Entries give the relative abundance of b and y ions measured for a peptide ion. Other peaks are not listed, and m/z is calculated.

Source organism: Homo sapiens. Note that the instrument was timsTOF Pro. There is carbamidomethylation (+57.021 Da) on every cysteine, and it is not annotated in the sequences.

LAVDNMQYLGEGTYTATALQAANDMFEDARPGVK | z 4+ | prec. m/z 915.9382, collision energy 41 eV
400.255, int 47 (y4)
509.769, int 100 (y9(2+))
513.267, int 53 (b5)
556.357, int 44 (y5)
575.290, int 56 (y10(2+))
627.394, int 65 (y6)
644.307, int 84 (b6)
689.825, int 72 (y12(2+))
725.343, int 64 (y13(2+))
742.421, int 42 (y7)
760.862, int 36 (y14(2+))
772.366, int 43 (b7)
824.891, int 53 (y15(2+))
871.463, int 12 (y8)
881.433, int 94 (y16(2+))
916.952, int 87 (y17(2+))
935.429, int 32 (b8)
967.475, int 63 (y18(2+))
1002.994, int 60 (y19(2+))
1048.513, int 50 (b9)
1053.518, int 41 (y20(2+))
1105.535, int 40 (b10)
1135.050, int 68 (y21(2+))
1264.599, int 50 (y11)
1291.599, int 48 (b12)
1392.646, int 14 (b13)
1520.716, int 32 (y14)

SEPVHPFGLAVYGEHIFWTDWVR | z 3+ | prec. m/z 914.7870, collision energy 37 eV
460.267, int 42 (y3)
550.262, int 65 (b5)
810.894, int 35 (b15(2+))
862.421, int 61 (y6)
867.436, int 100 (b16(2+))
889.936, int 28 (y14(2+))
940.970, int 58 (b17(2+))
1009.489, int 50 (y7)
1035.526, int 31 (b10)
1048.523, int 41 (y17(2+))
1097.049, int 54 (y18(2+))
1122.573, int 25 (y8)
1134.594, int 25 (b11)
1263.640, int 20 (y21(2+))

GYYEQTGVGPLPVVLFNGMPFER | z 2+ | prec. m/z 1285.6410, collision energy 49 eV
451.230, int 100 (y3)
513.198, int 87 (b4)
548.283, int 69 (y4)
641.257, int 51 (b5)
736.345, int 93 (y6)
742.304, int 52 (b6)
799.326, int 89 (b7)
850.388, int 31 (y7)
898.394, int 53 (b8)
955.416, int 39 (b9)
997.456, int 57 (y8)
1165.552, int 65 (b11)
1209.609, int 69 (y10)
1615.866, int 88 (y14)
1672.888, int 40 (y15)

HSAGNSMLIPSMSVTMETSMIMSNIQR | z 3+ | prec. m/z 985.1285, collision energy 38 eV
303.178, int 100 (y2)
617.337, int 33 (y5)
655.316, int 82 (y11(2+))
685.272, int 62 (b7)
748.377, int 77 (y6)
798.356, int 83 (b8)
861.461, int 52 (y7)
911.440, int 55 (b9)
992.502, int 45 (y8)
1021.973, int 92 (y18(2+))
1079.534, int 76 (y9)
1180.581, int 13 (y10)
1313.598, int 52 (b13)
1326.104, int 35 (b25(2+))

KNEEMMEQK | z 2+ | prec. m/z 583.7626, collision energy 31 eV
404.214, int 100 (y3)
535.254, int 50 (y4)
632.271, int 79 (b5)
666.295, int 41 (y5)
763.311, int 49 (b6)
795.338, int 38 (y6)
892.354, int 63 (b7)
924.380, int 32 (y7)
1020.412, int 59 (b8)
1038.423, int 46 (y8)

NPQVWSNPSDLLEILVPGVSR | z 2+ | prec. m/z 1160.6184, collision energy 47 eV
439.230, int 86 (b4)
515.294, int 58 (y5)
625.309, int 100 (b5)
727.446, int 53 (y7)
826.384, int 86 (b7)
1082.657, int 50 (y10)
1480.707, int 60 (b13)
1593.791, int 49 (b14)